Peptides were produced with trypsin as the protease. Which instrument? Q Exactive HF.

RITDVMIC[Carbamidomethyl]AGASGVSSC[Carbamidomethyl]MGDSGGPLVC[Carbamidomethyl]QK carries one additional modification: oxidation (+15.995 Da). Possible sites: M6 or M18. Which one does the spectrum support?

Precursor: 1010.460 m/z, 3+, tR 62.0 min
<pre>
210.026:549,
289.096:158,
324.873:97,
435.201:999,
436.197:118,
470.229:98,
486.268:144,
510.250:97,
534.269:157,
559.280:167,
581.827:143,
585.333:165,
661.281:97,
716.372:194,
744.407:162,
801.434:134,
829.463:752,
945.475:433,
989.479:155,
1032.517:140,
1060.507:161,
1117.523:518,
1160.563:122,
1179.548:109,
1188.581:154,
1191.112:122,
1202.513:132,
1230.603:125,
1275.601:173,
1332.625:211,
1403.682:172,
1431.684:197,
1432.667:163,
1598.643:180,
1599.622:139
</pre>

The modification is located at M18, i.e. RITDVMIC[Carbamidomethyl]AGASGVSSC[Carbamidomethyl]M[Oxidation]GDSGGPLVC[Carbamidomethyl]QK. Putting the modification on M18 matches b7 at 829.463, b13 at 1332.625 and b14 at 1431.684; putting it on M6 does not.

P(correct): 99%
What each peak is: {"y3": 435.201, "b7": 829.463, "y11": 1117.523, "y9": 945.475, "b13": 1332.625, "b14": 1431.684, "b6": 716.372, "y15": 1598.643, "b12": 1275.601, "b10²⁺": 559.280, "b5": 585.333, "y6": 744.407, "b9": 1060.507, "int. C[Carbamidomethyl]Q": 289.096, "y4": 534.269, "b8": 989.479, "b11": 1188.581, "b4": 486.268, "y7": 801.434}